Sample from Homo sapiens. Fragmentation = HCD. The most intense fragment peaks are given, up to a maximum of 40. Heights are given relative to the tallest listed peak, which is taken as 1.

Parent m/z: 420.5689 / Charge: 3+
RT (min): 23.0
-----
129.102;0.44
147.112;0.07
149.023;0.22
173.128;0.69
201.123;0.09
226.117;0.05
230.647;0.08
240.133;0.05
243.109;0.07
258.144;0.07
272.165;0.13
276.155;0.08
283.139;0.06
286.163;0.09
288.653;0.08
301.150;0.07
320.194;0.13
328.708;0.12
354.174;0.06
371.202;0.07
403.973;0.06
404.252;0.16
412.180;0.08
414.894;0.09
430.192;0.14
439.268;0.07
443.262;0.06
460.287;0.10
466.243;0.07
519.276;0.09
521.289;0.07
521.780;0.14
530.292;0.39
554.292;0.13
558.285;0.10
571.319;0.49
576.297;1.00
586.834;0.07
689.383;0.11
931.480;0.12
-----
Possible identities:
1) SLKNQIGDKEK (almost certain, 99%)
Modified residues: none | Molecular formula: C53H94N16O19 | Monoisotopic mass: 1258.6881 Da | Explained intensity: 81% | Backbone bonds with an ion: 10 of 10 | Protein match: Endoplasmic reticulum chaperone BiP (HSPA5, P11021) | Residues: 571-581 | Organism: Homo sapiens | Measured neutral mass: 1258.685 Da | Residues whose order the peaks leave open: none
Fragment ions: y5 (576.30), a2 (173.13), b5 (571.32), y1-18 (129.10), y9^2+ (530.29), y3 (404.25), y9-17^2+ (521.78), int GDKE (430.19), b5-17 (554.29), y8 (931.48), y6 (689.38), y5-18 (558.29), b5^2+ (286.16), precursor-17^3+ (414.89), y4 (519.28), b2 (201.12), y2 (276.16), y5^2+ (288.65), y1 (147.11), y10^2+ (586.83), int NQ (243.11), int KNQ (371.20), y2-18 (258.14), y8^2+ (466.24), y9-18^2+ (521.29), int GDK (301.15), b4 (443.26)